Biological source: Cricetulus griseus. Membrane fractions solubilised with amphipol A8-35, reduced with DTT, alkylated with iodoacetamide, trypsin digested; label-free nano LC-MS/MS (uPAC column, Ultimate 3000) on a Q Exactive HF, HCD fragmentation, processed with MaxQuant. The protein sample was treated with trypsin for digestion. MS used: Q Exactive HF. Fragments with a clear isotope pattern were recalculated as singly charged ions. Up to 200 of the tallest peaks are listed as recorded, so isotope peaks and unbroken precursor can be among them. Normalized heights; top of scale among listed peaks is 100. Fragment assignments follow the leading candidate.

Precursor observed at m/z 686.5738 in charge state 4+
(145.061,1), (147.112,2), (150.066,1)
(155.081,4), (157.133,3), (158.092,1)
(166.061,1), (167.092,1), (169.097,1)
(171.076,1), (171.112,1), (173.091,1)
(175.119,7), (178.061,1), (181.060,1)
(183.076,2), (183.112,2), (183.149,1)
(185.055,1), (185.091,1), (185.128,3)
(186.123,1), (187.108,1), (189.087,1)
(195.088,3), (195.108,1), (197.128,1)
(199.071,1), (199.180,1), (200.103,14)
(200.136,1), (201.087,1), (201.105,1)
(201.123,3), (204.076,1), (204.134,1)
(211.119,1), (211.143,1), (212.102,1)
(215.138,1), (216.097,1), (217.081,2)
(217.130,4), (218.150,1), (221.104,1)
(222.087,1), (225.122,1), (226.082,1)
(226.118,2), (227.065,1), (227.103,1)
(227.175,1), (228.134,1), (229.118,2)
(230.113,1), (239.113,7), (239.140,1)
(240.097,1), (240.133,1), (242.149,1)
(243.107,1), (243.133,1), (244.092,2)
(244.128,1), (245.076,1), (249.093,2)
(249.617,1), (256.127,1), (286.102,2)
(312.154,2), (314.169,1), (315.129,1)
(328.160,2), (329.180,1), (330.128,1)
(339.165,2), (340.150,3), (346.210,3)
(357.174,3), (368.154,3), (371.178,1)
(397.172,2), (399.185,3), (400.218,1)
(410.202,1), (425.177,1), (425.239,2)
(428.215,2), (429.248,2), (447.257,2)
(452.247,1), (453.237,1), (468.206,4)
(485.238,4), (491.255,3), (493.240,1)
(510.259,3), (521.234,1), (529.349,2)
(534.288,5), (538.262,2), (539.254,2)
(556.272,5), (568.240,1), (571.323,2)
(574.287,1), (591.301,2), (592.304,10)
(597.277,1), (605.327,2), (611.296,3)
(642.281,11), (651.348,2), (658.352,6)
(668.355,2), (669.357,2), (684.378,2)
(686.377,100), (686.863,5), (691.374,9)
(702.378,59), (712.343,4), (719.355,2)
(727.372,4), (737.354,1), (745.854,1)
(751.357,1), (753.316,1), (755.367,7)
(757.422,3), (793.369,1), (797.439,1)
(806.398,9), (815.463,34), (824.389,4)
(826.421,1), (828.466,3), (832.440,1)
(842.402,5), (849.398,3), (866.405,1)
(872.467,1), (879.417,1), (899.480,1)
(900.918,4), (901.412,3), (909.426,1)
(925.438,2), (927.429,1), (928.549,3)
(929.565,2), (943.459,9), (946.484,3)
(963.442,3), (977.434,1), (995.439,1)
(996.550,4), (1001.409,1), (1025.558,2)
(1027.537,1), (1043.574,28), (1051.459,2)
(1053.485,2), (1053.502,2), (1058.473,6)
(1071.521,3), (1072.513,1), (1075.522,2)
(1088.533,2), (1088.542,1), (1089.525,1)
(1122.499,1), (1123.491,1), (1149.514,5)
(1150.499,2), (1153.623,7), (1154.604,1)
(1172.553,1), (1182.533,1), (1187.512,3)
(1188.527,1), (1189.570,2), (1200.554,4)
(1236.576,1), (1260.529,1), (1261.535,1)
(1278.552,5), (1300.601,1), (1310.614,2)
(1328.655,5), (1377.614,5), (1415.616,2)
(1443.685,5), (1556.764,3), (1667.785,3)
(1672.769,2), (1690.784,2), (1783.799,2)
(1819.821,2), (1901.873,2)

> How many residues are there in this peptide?
A total of 24 residues.

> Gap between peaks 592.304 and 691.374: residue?
The peaks are 99.070 apart, matching valine (V) with residue mass 99.068.

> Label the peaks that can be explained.
* 175.119 = y1 +R
* 491.255 = y4 +NTT
* 592.304 = y5 +T
* 691.374 = y6 +V
* 806.398 = y7 +D
* 1071.521 = y9 +QH
* 1200.554 = y10 +E
* 1328.655 = y11 +K
* 1443.685 = y12 +D
* 1556.764 = y13 +L
* 1901.873 = y16 +TDE
* 145.061 = b2 +SG
* 642.281 = b6
* 755.367 = b7 +L
* 842.402 = b8 +S
* 943.459 = b9 +T
* 1058.473 = b10 +D
* 1187.512 = b11 +E
* 1300.601 = b12 +L
* 1415.616 = b13 +D
* 1672.769 = b15 +KE
* 900.918 = b16²⁺ +Q
* 158.092 = y1-NH3
* 574.287 = y5-H2O
* 1053.502 = y9-H2O
* 1182.533 = y10-H2O
* 1667.785 = y14-H2O
* 737.354 = b7-H2O
* 824.389 = b8-H2O
* 925.438 = b9-H2O
* 521.234 = b10-NH3²⁺
* 1783.799 = b16-NH3
* 727.372 = a7
* 901.412 = b16²⁺+i

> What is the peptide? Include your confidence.
* SGPREDLSTDELDKEQHDVTNTTR (very high, 99%)

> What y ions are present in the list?
y1, y4, y5, y6, y7, y9, y10, y11, y12, y13 and y16.

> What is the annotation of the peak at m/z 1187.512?
Peak at m/z 1187.512, assigned b11: the first 11 residues (SGPREDLSTDE), charge 1+.